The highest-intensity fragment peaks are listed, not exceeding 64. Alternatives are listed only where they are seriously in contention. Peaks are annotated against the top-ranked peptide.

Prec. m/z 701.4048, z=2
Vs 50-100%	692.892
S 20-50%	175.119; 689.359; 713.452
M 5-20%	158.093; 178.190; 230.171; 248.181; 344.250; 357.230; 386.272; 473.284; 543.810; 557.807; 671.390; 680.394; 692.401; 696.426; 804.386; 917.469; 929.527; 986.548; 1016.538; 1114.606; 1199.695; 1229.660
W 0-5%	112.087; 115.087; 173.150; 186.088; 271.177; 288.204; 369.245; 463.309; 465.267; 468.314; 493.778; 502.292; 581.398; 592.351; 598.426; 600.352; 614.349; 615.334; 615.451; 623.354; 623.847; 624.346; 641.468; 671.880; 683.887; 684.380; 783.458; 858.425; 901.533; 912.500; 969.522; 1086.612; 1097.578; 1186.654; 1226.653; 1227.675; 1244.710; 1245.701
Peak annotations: 175.12 (y(1) +R); 288.20 (y(2) +L); 473.28 (y(4) +GQ); 689.36 (y(6) +SE); 804.39 (y(7) +D); 917.47 (y(8) +L); 1016.54 (y(9) +V); 386.27 (b(1) +[TMT6plex]-R); 598.43 (b(3) +VL); 713.45 (b(4) +D); 929.53 (b(6) +SE); 465.27 (b(6)++); 986.55 (b(7) +G); 493.78 (b(7)++); 1114.61 (b(8) +Q); 557.81 (b(8)++); 614.35 (b(9)++ +L); 158.09 (y(1)-NH3); 271.18 (y(2)-NH3); 468.31 (b(2)-NH3); 581.40 (b(3)-NH3); 696.43 (b(4)-NH3); 783.46 (b(5)-NH3); 912.50 (b(6)-NH3); 969.52 (b(7)-NH3); 1097.58 (b(8)-NH3); 901.53 (a(6)); 1086.61 (a(8)); 692.40 (prec-H2O++); 692.89 (prec-NH3++); 186.09 (GQ internal); 112.09 (imm R-NH3); 230.17 (whole tag)
Ranked matches:
  [TMT6plex]-RVLDSEGQLR, 99%
Modifications: a TMT 6/10/11-plex tag on the N-terminus
Theoretical neutral mass: 1400.7939 Da
Mass error: +0.8 ppm
Intensity explained: 71%
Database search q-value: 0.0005
Species: Homo sapiens
Neutral mass: 1400.795 Da
Residues the ladder does not order: S5-E6

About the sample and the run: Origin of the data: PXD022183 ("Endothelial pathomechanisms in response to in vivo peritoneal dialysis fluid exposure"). The sample derives from Homo sapiens. Protease: trypsin. Measured on Q Exactive (HCD).